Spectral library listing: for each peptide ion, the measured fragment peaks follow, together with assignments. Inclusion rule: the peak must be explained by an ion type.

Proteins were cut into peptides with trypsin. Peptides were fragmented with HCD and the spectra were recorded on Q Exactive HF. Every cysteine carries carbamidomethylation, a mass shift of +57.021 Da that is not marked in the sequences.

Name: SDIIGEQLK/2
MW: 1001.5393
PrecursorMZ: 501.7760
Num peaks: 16
129.102 33 y_1-18
130.086 16 y_1-17
147.112 39 y_1
175.071 9 a_2
203.066 32 b_2
260.197 18 y_2
288.154 8 a_3
315.130 45 GEQ internal
316.151 26 b_3
371.229 15 y_3-17
388.255 16 y_3
428.214 23 IGEQ internal
517.302 12 y_4
574.321 100 y_5
687.405 77 y_6
800.493 23 y_7
Posterior probability: 0.99

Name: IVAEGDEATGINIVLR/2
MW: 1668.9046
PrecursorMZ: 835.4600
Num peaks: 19
173.091 13 AT internal
175.119 23 y_1
185.165 97 a_2
201.087 25 AE internal
213.160 73 b_2
284.197 27 b_3
288.205 13 y_2
300.157 13 VAE internal
373.135 25 AEGD internal
387.273 26 y_3
614.402 30 y_5
784.503 67 y_7
885.554 84 y_8
956.586 68 y_9
1085.633 45 y_10
1200.660 35 y_11
1257.675 100 y_12
1386.715 44 y_13
1457.753 72 y_14
Posterior probability: 0.99

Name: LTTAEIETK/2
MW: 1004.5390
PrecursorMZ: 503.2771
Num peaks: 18
129.102 17 y_1-18
130.086 7 y_1-17
147.112 13 y_1
187.144 47 a_2
197.127 18 b_2-18
215.139 33 b_2
248.161 37 y_2
284.123 11 TAE-18 internal
302.135 24 TAE internal
359.194 23 y_3-18
377.203 19 y_3
490.289 32 y_4
601.313 10 y_5-18
619.333 33 y_5
690.369 50 y_6
773.399 13 y_7-18
791.413 100 y_7
892.460 40 y_8
Posterior probability: 0.99

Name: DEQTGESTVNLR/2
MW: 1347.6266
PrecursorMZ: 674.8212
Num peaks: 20
175.118 20 y_1
187.071 12 GE internal
212.103 8 QT-18 internal
217.082 41 a_2
230.113 7 QT internal
245.076 29 b_2
288.203 11 y_2
373.136 17 b_3
402.248 20 y_3
474.187 8 b_4
501.315 19 y_4
543.782 13 y_10-18^2+
544.283 15 y_10-18^2+ isotope
602.356 15 y_5
689.392 67 y_6
818.435 31 y_7
857.456 9 y_8-18
875.457 100 y_8
959.487 9 y_9-17
976.505 88 y_9
Posterior probability: 0.99

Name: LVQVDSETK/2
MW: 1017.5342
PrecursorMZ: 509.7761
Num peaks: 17
129.102 46 y_1-18
130.086 21 y_1-17
147.112 49 y_1
185.165 100 a_2
213.160 21 b_2
228.133 20 VQ internal
230.150 14 y_2-18
248.160 54 y_2
341.219 12 b_3
394.692 23 y_7-18^2+
464.237 41 y_4
579.262 56 y_5
678.334 50 y_6
788.378 25 y_7-18
789.359 55 y_7-17
806.386 57 y_7
905.463 19 y_8
Posterior probability: 0.99